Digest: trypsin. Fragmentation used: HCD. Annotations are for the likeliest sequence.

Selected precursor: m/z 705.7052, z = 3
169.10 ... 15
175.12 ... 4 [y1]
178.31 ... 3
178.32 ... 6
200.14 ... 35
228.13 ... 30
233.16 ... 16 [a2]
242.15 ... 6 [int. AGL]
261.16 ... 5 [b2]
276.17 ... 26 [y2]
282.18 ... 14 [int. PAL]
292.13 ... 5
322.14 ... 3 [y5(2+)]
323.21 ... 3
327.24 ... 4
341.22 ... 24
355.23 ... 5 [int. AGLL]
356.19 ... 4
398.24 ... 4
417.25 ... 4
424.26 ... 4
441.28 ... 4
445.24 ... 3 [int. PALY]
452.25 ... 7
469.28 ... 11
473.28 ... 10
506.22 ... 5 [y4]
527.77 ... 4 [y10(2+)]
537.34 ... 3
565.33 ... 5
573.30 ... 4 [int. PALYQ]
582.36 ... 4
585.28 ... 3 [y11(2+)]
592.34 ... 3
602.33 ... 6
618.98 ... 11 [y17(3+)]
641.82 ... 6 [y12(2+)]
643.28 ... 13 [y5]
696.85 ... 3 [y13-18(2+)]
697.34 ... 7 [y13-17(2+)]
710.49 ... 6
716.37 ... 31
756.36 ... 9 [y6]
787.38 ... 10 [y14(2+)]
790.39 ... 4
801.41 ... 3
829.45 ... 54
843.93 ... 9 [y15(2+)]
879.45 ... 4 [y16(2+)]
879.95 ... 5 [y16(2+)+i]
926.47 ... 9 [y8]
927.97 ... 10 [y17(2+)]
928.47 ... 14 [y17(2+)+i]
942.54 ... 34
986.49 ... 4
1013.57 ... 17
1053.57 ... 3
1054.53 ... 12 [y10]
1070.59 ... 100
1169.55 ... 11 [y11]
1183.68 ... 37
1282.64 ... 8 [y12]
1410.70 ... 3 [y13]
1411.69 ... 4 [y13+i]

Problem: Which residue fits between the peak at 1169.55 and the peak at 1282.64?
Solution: With a residue mass of 113.08, leucine or isoleucine (L/I) matches the gap of 113.09.

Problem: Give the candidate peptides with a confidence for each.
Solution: LFPALYQLDGAGLLHDDTR
Assignment confidence: 0.90
Probably mixed in: NLLGAILNEGGLAR (2+), giving 228.13 b2, 341.22 b3, 398.24 b4, 469.28 b5, 473.28 y5, 582.36 b6, 602.33 y6, 716.37 y7, 829.45 y8, 942.54 y9, 1013.57 y10, 1070.59 y11, 1183.68 y12